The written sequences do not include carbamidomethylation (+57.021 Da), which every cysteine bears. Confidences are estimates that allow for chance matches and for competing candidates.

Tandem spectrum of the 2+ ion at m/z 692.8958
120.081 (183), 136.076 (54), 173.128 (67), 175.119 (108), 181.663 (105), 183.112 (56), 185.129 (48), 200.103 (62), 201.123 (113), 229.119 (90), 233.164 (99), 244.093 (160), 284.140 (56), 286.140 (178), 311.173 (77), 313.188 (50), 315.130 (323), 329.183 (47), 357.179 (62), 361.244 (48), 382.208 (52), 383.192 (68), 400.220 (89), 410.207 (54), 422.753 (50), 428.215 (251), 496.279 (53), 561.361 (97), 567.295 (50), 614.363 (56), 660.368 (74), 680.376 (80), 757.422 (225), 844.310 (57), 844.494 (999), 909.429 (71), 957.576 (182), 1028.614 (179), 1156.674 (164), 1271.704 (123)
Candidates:
#1 IDGAALPWSLTLK | 99%
Modifications: none
Elemental formula: C65H105N15O18
Calculated monoisotopic mass: 1383.7762 Da
Precursor mass error: +0.6 ppm
Bonds covered: 8 of 12
Organism: Mycobacterium tuberculosis
Order not shown by the fragments: P7-W8, S9-L10, T11-K13
Fragment annotation:
- 361.244: y3
- 561.361: y5
- 844.494: y7
- 422.753: y7++
- 957.576: y8
- 1028.614: y9
- 1156.674: y11
- 1271.704: y12
- 229.119: b2
- 286.140: b3
- 357.179: b4
- 428.215: b5
- 410.207: b5-H2O
- 201.123: a2
- 329.183: a4
- 400.220: a5
- 185.129: internal AL
- 200.103: internal GAA
- 244.093: internal DGA
- 284.140: internal PW
- 313.188: internal GAAL
- 315.130: internal DGAA

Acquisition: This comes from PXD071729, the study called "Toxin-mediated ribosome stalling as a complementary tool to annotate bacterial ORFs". The sample was sourced from Mycobacterium tuberculosis H37Rv. The peptides result from digestion with trypsin. Mass spectrometer used: Orbitrap Eclipse.